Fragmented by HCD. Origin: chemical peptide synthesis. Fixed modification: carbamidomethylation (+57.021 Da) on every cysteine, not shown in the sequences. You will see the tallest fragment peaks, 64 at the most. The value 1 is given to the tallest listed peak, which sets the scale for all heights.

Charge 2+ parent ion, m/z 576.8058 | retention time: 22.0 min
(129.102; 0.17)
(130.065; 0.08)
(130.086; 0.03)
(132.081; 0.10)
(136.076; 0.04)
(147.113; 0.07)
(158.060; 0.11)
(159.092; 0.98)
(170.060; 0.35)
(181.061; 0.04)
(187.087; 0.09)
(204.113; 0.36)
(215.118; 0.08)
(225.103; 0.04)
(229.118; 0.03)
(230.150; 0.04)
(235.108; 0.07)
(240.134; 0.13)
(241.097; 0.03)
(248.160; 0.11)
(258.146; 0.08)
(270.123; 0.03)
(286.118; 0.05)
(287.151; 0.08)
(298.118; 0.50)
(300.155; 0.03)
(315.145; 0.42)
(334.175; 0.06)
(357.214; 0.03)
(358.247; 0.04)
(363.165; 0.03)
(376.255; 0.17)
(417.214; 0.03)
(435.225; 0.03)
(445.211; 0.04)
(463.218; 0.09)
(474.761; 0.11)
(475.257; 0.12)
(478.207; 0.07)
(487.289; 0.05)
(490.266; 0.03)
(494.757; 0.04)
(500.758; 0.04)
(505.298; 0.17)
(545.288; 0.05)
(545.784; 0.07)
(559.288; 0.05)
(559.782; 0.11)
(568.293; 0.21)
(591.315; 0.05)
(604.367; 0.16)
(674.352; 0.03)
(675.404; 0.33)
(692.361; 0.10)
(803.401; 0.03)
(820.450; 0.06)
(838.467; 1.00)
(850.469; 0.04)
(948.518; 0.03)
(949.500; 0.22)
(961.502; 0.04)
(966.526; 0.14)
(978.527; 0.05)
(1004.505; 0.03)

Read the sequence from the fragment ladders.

Charge 2+ and m/z 576.8058 put the neutral mass of the precursor at 1151.597 Da.

y series, C-terminal end first, starting from the mass of water plus a proton (19.018):
y1 147.113: +128.095 = K
y2 248.160: +101.047 = T
y3 376.255: +128.095 = K
y4 505.298: +129.043 = E
y5 604.367: +99.069 = V
y6 675.404: +71.037 = A
y7 838.467: +163.063 = Y
y8 966.526: +128.059 = Q
The last y ion falls 186.08 short of MH+, which corresponds to W

b ions in order from the N-terminus, measured from a proton (1.007):
b2 315.145: +314.138 = perhaps Q + W (order unknown)
b3 478.207: +163.062 = Y

The peptide matched here is WQYAVEKTK; its mass is calculated as 1151.598 Da.

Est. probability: 0.99
Assignments: y7 838.467, W immonium 159.092, b2-17 298.118, b2 315.145, y6 675.404, y8-17 949.500, precursor-17^2 568.293, y1-18 129.102, y3 376.255, y4 505.298, y5 604.367, y8 966.526, EK-18 internal 240.134, y8-17^2 475.257, y2 248.160, y8-18^2 474.761, YAVE internal 463.218, a2 287.151, EK internal 258.146, b3 478.207, y1 147.113, YA internal 235.108, y7-18 820.450, YAV internal 334.175, y4-18 487.289, Y immonium 136.076, y2-18 230.150, y3-18 358.247, VEK internal 357.214, y1-17 130.086, VE internal 229.118, AVE internal 300.155, QYA internal 363.165, y8-18 948.518